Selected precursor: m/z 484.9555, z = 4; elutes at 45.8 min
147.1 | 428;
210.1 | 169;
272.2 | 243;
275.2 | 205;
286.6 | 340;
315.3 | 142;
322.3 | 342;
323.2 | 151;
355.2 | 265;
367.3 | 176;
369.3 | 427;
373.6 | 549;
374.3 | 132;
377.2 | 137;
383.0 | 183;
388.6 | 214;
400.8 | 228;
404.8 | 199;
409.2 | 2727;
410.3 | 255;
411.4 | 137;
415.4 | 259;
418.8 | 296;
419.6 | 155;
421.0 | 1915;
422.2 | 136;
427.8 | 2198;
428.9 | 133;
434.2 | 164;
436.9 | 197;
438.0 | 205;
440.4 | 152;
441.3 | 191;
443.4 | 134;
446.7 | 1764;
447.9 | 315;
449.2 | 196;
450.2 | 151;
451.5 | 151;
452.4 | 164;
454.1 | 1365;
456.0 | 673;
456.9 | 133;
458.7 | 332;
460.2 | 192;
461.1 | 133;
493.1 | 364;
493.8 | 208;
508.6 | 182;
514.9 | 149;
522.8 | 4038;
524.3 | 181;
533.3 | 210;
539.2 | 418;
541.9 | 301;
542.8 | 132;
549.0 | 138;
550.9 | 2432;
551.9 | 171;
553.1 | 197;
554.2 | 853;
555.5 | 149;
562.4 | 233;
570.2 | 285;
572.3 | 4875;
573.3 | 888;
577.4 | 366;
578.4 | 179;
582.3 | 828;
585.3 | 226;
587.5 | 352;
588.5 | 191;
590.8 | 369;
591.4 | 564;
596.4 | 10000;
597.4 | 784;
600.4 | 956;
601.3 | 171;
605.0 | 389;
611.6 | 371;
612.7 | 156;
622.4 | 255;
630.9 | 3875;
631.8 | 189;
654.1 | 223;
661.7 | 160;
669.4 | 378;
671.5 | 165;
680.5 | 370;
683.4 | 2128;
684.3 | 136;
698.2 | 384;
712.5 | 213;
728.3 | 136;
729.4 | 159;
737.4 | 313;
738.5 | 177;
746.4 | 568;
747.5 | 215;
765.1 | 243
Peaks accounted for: {"y2": 322.3, "y3": 409.2, "y4": 572.3, "y5": 746.4, "b9++": 596.4, "b10++": 683.4, "y4-H2O": 554.2, "b8++ or y11+++": 522.8, "y3 13C": 410.3, "y4 13C": 573.3, "y5 13C": 747.5}
Possible identities:
#1 YAHHEDYQFC(pam)YSFR - 75%
Measured neutral mass: 1935.793 Da

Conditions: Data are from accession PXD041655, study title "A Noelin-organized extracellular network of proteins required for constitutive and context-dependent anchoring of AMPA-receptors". The study's record names Mus musculus and Rattus norvegicus. Digestion enzyme: trypsin. Fragmented using CID. MS2 resolution: low (0.5 m/z tolerance).